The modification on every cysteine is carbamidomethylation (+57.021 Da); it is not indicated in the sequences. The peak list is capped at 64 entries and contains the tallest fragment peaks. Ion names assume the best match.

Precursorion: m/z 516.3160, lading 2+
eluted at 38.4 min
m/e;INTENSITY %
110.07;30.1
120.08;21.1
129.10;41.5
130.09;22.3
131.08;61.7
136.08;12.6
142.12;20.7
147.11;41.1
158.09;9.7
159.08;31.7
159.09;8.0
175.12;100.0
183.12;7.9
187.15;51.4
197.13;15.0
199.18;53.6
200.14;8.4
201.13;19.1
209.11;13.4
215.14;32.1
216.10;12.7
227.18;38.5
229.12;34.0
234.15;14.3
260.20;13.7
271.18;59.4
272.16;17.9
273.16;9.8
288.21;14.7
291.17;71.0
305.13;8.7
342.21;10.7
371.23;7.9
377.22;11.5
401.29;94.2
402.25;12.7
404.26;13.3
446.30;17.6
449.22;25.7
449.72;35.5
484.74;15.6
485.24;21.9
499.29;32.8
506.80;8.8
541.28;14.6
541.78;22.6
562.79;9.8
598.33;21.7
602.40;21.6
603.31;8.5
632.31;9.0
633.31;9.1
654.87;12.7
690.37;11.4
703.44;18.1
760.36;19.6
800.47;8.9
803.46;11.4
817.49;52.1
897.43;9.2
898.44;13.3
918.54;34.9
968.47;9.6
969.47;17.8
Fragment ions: {"y1": 147.11, "y2": 260.20, "y4": 446.30, "y6": 602.40, "y7": 703.44, "y8": 817.49, "y9": 918.54, "b2": 215.14, "y1-H2O": 129.10, "y1-NH3": 130.09, "y8-NH3": 800.47, "b2-H2O": 197.13, "a2": 187.15}
ID: ITNTGVSVLK
Conf.: 0.99
PTMs: none; Chemical formula: C45H82N12O15; Mass error: +14.7 ppm; Backbone bonds with an ion: 7 of 9; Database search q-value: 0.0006; Protein: DNA helicase RecQ (recQ, A0AAW8R9C3); Taxon: Carnobacterium divergens; Observed mass: 1030.617 Da

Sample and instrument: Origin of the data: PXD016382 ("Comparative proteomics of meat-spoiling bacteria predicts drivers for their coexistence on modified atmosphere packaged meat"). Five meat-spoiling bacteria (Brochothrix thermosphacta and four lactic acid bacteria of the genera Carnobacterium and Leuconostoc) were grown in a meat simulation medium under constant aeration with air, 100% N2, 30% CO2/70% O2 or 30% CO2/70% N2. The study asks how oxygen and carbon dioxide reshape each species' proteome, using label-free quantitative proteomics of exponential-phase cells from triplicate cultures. Sample details: material: bacterial cells; medium: meat simulation medium; time: exponential growth phase. The peptides result from digestion with trypsin. Which instrument and fragmentation? Q Exactive HF-X and HCD.